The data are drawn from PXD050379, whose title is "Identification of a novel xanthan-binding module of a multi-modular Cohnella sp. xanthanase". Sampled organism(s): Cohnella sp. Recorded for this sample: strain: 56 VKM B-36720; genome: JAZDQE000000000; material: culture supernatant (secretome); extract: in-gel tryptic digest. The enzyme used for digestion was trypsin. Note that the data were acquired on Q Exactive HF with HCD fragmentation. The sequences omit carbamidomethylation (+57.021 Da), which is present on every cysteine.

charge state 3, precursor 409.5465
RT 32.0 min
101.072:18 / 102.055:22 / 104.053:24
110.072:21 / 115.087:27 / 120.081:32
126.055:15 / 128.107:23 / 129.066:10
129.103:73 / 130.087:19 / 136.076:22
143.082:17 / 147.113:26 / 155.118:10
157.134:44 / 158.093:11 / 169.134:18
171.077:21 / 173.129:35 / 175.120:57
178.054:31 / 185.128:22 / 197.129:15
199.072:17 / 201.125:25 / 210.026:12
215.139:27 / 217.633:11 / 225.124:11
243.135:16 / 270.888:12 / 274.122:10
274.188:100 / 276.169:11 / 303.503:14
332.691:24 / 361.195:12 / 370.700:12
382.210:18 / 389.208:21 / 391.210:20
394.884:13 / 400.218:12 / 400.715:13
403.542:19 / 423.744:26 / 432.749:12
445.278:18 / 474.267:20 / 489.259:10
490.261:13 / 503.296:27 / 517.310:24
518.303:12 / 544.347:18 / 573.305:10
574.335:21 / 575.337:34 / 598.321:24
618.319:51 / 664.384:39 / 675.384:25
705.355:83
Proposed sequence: QSM(ox)TVFKDVR (prob. 99%)
Formula: C52H87N15O17S | Cleavages seen: 6 of 9 | Protein match: Sugar ABC transporter substrate-binding protein (chvE, A0ABT6TLF7) | Protein positions: 294-303 | Neutral mass: 1225.618 Da | Order not shown by the fragments: Q1-M3, T4-V5
Peak labels: a(1) 101.072 | imm M 104.053 | imm F 120.081 | y(1)-NH3 158.093 | y(1) 175.120 | b(2)-NH3 199.072 | y(2) 274.188 | y(5)(2+) 332.691 | y(3) 389.208 | precursor-H2O(3+) 403.542 | y(7)-H2O(2+) 423.744 | y(7)(2+) 432.749 | y(4) 517.310 | y(5) 664.384